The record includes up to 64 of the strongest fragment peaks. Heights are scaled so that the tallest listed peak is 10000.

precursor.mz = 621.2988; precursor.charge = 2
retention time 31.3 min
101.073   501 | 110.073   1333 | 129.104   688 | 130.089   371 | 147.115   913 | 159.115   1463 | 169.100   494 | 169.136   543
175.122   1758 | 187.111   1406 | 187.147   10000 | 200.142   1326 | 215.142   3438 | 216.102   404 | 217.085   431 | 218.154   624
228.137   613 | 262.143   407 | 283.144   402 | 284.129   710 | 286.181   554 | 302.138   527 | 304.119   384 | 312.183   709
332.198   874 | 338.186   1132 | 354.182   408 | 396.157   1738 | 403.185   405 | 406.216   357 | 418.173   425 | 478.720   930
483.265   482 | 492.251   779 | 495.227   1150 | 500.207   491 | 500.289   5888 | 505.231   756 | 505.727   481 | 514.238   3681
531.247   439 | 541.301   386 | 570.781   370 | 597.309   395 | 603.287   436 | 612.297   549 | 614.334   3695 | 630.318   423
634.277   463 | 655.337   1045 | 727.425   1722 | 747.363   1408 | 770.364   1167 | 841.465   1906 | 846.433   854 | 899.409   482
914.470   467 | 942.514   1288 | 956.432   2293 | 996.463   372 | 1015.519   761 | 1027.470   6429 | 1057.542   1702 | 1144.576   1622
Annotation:
b3: 396.157
y6: 747.363
immonium H: 110.073
b4: 495.227
y1: 147.115
y7: 846.433
y8(2+): 492.251
y4: 505.231
y1-H2O: 129.104
immonium Q: 101.073
y5: 634.277
y2: 262.143
y1-NH3: 130.089
Shortlist:
  T[Formyl]EHVIEDQDK	20%
  [Formyl]-TEHVIEDQDK	20%
  none of these	60%
The peaks do not settle the modification site.
Observed mass: 1240.583 Da

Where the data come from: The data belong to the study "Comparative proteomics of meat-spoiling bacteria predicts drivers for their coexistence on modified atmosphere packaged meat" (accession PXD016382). The sample: material: bacterial cells; medium: meat simulation medium; time: exponential growth phase. Proteins were subjected to digestion with trypsin. Spectra were acquired by HCD fragmentation; the instrument was Q Exactive HF-X.